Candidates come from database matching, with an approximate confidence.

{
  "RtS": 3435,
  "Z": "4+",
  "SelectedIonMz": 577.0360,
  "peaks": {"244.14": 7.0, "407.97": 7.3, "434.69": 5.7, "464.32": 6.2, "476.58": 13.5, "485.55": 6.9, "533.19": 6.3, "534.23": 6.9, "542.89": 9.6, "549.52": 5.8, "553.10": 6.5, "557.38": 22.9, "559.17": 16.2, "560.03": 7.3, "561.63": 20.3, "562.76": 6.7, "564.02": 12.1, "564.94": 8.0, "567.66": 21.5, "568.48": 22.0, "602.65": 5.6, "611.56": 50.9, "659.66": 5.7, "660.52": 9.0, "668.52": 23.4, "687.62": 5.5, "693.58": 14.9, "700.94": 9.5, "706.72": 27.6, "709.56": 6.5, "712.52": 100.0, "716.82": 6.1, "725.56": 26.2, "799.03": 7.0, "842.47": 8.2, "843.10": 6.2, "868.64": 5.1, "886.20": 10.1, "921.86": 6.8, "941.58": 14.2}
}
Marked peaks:
464.32,b4
542.89,b10++
611.56,y10++
660.52,y17+++
668.52,y11++
693.58,y18+++
709.56,b7
712.52,y19+++
725.56,y12++
799.03,y13++
842.47,y14++
886.20,y15++ or b16-H2O++
ID: [Carbamidomethyl]-IGVHASSFNNPTFTEEQNKK
Confidence: 65%
Other candidates: IGVH[Carbamidomethyl]ASSFNNPTFTEEQNKK (confidence 15%)
Observed mass: 2304.115 Da

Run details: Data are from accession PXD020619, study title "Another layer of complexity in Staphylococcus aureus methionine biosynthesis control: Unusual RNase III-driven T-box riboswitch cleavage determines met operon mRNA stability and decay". The sample analysed here came from Staphylococcus aureus subsp. aureus str. Newman. Digestion: trypsin. Note that fragmentation was by CID. Fragment tolerance: 0.5 m/z.